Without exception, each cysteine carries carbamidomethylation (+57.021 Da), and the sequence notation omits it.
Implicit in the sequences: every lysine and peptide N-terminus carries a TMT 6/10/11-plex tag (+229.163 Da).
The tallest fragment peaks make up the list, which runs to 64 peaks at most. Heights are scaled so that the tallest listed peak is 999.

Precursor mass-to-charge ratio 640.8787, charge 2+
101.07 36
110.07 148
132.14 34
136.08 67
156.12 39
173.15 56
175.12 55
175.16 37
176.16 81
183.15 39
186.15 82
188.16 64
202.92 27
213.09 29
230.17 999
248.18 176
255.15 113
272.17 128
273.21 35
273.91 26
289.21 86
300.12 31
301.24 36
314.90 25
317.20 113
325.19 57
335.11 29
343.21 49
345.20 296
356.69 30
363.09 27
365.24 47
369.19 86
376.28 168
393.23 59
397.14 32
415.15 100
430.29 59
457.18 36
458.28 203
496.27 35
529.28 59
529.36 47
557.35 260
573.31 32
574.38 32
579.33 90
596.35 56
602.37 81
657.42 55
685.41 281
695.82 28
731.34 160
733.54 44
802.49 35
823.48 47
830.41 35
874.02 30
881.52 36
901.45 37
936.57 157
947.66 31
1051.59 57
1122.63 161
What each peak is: 175.12 (y1 +R), 272.17 (y2 +P), 596.35 (y5 +PIN), 823.48 (y7 +VQ), 936.57 (y8 +L), 345.20 (b1 +D), 458.28 (b2 +L), 557.35 (b3 +V), 685.41 (b4 +Q), 255.15 (y2-NH3), 369.19 (y3-NH3), 579.33 (y5-NH3), 317.20 (a1), 430.29 (a2), 529.36 (a3), 657.42 (a4), 325.19 (VQP internal), 101.07 (Q immonium), 230.17 (tag ion)
Best candidate: DLVQPINPR
Confidence: very strong
Monoisotopic mass: 1279.7451 Da; Error: -1.8 ppm; Explained intensity: 55%; Bonds covered: 6 of 8; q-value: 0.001; Protein match: Growth arrest-specific protein 6 (GAS6, Q14393); Position in protein: 432-440; Protein's organism: Homo sapiens; Precursor neutral mass: 1279.743 Da; Residues the ladder does not order: P5-N7

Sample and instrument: Species: Homo sapiens. Protease used: trypsin. The mass spectrometer was Q Exactive.